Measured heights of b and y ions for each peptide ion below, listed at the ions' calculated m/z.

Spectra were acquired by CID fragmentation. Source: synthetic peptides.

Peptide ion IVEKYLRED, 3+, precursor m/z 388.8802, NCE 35
213.160/12 = b2;
348.172/3 = y5++;
373.726/3 = b6++;
412.219/6 = y6++;
419.188/4 = y3;
476.740/100 = y7++;
516.298/2 = b8++;
526.275/93 = y8++;
532.273/4 = y4;
695.336/6 = y5

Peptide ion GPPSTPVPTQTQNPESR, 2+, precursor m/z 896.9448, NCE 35
262.151/2 = y2;
440.214/8 = b5;
488.246/12 = y4;
579.281/10 = y10++;
602.289/7 = y5;
636.335/11 = b7;
677.341/6 = y12++;
727.865/7 = y13++;
730.348/4 = y6;
819.908/11 = y15++;
831.396/10 = y7;
834.436/1 = b9;
868.434/6 = y16++;
959.454/4 = y8;
962.494/2 = b10;
1060.502/2 = y9;
1157.555/100 = y10;
1191.600/2 = b12;
1256.623/3 = y11;
1305.643/6 = b13;
1353.676/84 = y12;
1454.723/6 = y13;
1531.739/3 = b15;
1541.755/3 = y14;
1638.808/10 = y15

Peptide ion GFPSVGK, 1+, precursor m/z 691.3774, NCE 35
204.134/2 = y2;
302.150/1 = b3;
303.203/8 = y3;
389.182/2 = b4;
390.235/2 = y4;
487.287/100 = y5;
488.250/17 = b5;
545.272/6 = b6;
634.356/2 = y6

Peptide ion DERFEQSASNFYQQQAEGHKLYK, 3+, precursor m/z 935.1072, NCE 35
310.176/15 = y2;
401.178/10 = b3;
423.260/20 = y3;
473.261/5 = y8++;
548.246/5 = b4;
551.355/20 = y4;
656.284/30 = b11++;
665.349/5 = y11++;
677.289/25 = b5;
688.414/10 = y5;
745.436/55 = y6;
746.881/35 = y12++;
805.348/35 = b6;
820.415/10 = y13++;
865.874/15 = b14++;
874.478/40 = y7;
877.436/45 = y14++;
892.380/45 = b7;
945.515/50 = y8;
956.471/15 = y16++;
963.417/40 = b8;
965.422/20 = b16++;
999.987/15 = y17++;
1050.449/25 = b9;
1058.454/5 = b18++;
1064.016/20 = y18++;
1073.574/25 = y9;
1126.983/40 = b19++;
1128.538/15 = y19++;
1164.492/45 = b10;
1191.031/100 = b20++;
1201.632/30 = y10;
1247.573/50 = b21++;
1311.560/55 = b11;
1329.104/15 = b22++;
1329.691/65 = y11;
1474.623/35 = b12;
1492.754/15 = y12;
1602.682/20 = b13;
1730.740/5 = b14

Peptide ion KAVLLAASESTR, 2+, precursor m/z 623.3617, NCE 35
200.139/2 = b2;
276.167/2 = y2;
299.208/6 = b3;
363.199/9 = y3;
412.292/17 = b4;
417.719/2 = y8++;
474.261/1 = y9++;
492.241/7 = y4;
525.376/36 = b5;
536.306/1 = b11++;
579.273/36 = y5;
596.413/24 = b6;
650.310/53 = y6;
667.450/15 = b7;
721.348/100 = y7;
754.482/6 = b8;
834.432/69 = y8;
883.525/6 = b9;
947.516/39 = y9;
970.557/2 = b10;
1046.584/25 = y10;
1071.604/2 = b11;
1117.621/27 = y11